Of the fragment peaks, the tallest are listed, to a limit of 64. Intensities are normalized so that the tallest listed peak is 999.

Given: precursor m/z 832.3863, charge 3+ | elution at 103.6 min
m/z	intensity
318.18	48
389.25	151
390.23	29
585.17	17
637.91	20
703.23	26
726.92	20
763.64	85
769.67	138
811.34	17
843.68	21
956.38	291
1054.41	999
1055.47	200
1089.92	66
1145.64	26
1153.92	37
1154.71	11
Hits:
1) [Acetyl]-M[Oxidation]QAPVPQPVEDHGDYWVNAAGR [low]
Fragment matches: {"318.18": "b2", "389.25": "b3", "390.23": "b3 M+1", "637.91": "y17(3+)", "703.23": "y19(3+)", "726.92": "y20(3+)", "763.64": "y21-18(3+)", "769.67": "y21(3+)", "843.68": "y15(2+)", "956.38": "y17(2+)", "1054.41": "y19(2+)", "1089.92": "y20(2+)", "1153.92": "y21(2+)"}

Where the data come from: Taxonomy: Paratrimastix pyriformis. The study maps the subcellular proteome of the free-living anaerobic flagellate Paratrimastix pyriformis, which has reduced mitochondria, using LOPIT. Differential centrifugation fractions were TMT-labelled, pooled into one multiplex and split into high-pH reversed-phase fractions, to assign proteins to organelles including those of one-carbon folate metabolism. The sample: material: cells; tmt channels: differential centrifugation subcellular fractions (LOPIT). Proteolysis: trypsin. Tandem mass spectra were obtained on Orbitrap Fusion by means of CID fragmentation. Fragment m/z values are accurate only to about 0.5.